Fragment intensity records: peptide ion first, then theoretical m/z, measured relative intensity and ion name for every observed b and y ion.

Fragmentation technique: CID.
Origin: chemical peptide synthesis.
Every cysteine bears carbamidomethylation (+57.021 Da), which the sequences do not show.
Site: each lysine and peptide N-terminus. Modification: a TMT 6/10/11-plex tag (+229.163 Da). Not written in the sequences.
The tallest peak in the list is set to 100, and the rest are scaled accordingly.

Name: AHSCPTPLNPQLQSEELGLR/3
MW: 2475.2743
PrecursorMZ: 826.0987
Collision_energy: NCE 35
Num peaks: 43
288.203 1 y2
301.207 1 b1
343.168 4 b4(2+)
345.224 7 y3
391.694 2 b5(2+)
438.266 8 b2
442.218 9 b6(2+)
458.309 7 y4
490.745 2 b7(2+)
522.788 4 y9(2+)
525.298 5 b3
547.287 25 b8(2+)
587.351 8 y5
604.308 95 b9(2+)
635.344 100 y11(2+)
652.835 10 b10(2+)
685.329 21 b4
692.365 15 y12(2+)
716.394 29 y6
748.907 1 y13(2+)
773.406 43 b12(2+)
782.382 3 b5
797.433 64 y14(2+)
803.426 28 y7
837.435 7 b13(2+)
880.951 6 b14(2+)
883.429 44 b6
896.484 12 y16(2+)
931.484 30 y8
945.472 7 b15(2+)
1009.994 9 b16(2+)
1020.015 2 y18(2+)
1044.568 25 y9
1066.536 17 b17(2+)
1093.566 14 b8
1095.047 11 b18(2+)
1151.589 10 b19(2+)
1172.627 4 y10
1207.609 40 b9
1269.680 63 y11
1383.723 13 y12
1496.807 2 y13
1593.859 5 y14

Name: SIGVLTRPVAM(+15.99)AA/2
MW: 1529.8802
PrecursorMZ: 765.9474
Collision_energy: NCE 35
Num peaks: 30
308.127 4 y3
317.202 54 b1
379.165 6 y4
416.721 4 y8(2+)
430.286 50 b2
473.263 3 y9(2+)
478.233 1 y5
478.808 40 b7(2+)
487.308 54 b3
522.797 4 y10(2+)
527.335 8 b8(2+)
551.308 3 y11(2+)
575.286 27 y6
576.869 33 b9(2+)
586.376 88 b4
607.850 6 y12(2+)
612.387 60 b10(2+)
685.905 100 b11(2+)
699.460 88 b5
721.424 73 b12(2+)
731.387 38 y7
800.508 33 b6
832.435 35 y8
945.519 49 y9
956.609 60 b7
1044.587 15 y10
1101.609 73 y11
1152.730 13 b9
1214.693 28 y12
1223.767 12 b10

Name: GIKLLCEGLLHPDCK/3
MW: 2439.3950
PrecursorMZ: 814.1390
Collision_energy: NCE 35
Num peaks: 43
374.697 4 y4(2+)
376.276 8 y1
379.270 1 b3(2+)
400.276 1 b2
435.812 2 b4(2+)
443.226 8 y5(2+)
492.355 3 b5(2+)
499.768 3 y6(2+)
536.306 31 y2
556.310 2 y7(2+)
572.370 3 b6(2+)
584.821 10 y8(2+)
636.891 7 b7(2+)
649.342 2 y9(2+)
651.333 8 y3
665.402 23 b8(2+)
721.944 38 b9(2+)
729.358 6 y10(2+)
748.386 100 y4
757.534 8 b3
778.486 56 b10(2+)
785.900 7 y11(2+)
842.442 2 y12(2+)
847.015 56 b11(2+)
870.618 3 b4
885.445 16 y5
895.542 1 b12(2+)
953.055 20 b13(2+)
983.702 3 b5
998.529 8 y6
1021.071 2 y13(2+)
1033.071 1 b14(2+)
1077.613 13 y14(2+)
1111.613 3 y7
1143.732 36 b6
1168.635 3 y8
1272.775 5 b7
1297.677 2 y9
1329.797 1 b8
1442.880 6 b9
1457.708 1 y10
1555.965 13 b10
1693.024 3 b11

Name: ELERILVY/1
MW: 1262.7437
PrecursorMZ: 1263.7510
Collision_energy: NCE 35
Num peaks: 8
472.297 2 b2
601.339 2 b3
663.419 6 y5
757.441 5 b4
870.525 2 b5
905.545 9 y7
983.609 7 b6
1082.677 100 b7